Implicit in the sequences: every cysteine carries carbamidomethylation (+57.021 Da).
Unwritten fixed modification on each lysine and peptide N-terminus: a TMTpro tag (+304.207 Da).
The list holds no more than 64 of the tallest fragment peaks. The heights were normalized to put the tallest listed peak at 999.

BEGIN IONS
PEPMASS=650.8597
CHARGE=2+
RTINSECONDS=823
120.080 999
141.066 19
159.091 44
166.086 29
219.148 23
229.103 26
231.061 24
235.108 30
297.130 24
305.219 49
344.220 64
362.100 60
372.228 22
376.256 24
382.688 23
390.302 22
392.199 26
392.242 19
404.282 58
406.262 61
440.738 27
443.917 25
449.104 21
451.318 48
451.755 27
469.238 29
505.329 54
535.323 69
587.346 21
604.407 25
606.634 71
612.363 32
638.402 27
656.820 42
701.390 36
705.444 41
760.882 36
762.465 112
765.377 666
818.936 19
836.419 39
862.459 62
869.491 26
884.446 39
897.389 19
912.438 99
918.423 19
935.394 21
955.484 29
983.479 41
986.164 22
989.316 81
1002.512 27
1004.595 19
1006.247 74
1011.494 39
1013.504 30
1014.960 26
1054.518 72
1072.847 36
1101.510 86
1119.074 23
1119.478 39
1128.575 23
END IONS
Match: TVVTGIEMF
Conf.: high, 85%
Other possibilities: anything else - very low, 15%
Monoisotopic mass: 1299.7069 Da
Bond coverage: 6 of 8
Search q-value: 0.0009
Specificity: one end was not made by the enzyme
Order not shown by the fragments: V3-T4, I6-E7
Fragment assignments: 120.080 is immonium F, 166.086 is y1, 297.130 is y2, 406.262 is b1, 505.329 is b2, 705.444 is b4, 762.465 is b5, 1004.595 is b7

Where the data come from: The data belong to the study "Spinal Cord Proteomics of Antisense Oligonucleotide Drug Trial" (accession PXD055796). Organism: Homo sapiens. Sample conditions: run type: fraction series; material: spinal cord tissue; extract: high-pH reversed-phase peptide fraction; fraction: 86. Proteins were proteolysed with trypsin. Fragmentation by HCD; spectra measured on Orbitrap Astral.